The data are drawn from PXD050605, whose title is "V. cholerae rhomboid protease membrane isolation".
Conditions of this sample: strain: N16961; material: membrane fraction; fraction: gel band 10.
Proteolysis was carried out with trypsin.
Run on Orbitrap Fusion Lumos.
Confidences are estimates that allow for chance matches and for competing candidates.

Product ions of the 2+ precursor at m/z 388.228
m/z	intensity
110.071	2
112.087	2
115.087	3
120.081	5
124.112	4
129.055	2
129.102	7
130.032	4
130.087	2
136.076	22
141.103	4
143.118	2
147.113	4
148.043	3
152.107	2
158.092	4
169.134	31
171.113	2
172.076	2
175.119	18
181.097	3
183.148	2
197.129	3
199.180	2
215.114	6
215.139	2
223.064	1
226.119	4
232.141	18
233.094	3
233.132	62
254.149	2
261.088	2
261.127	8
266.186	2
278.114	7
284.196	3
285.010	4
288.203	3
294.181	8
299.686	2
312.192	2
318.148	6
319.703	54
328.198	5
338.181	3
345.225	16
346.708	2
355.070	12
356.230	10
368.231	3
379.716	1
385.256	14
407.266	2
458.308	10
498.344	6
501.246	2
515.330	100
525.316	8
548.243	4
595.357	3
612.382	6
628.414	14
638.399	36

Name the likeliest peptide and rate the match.
1. M[Oxidation]IGLIGR 99%

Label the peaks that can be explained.
112.087	Imm-R-NH3
143.118	int IG-CO
158.092	y1-NH3
171.113	int IG
175.119	y1
197.129	b2-CH4SO
215.114	y2-NH3
232.141	y2
233.132	a2
254.149	b3-CH4SO
261.127	b2
284.196	int IGL
318.148	b3
328.198	y3-NH3
345.225	y3
356.230	precursor-CH4SO^2
379.716	precursor-NH3^2
458.308	y4
515.330	y5
628.414	y6

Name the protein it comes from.
Large ribosomal subunit protein uL3 (rplC, Q9KNY4), residues 1 to 7.

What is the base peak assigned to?
mz=515.330; ion=y5; description=the last 5 residues (GLIGR), charge 1+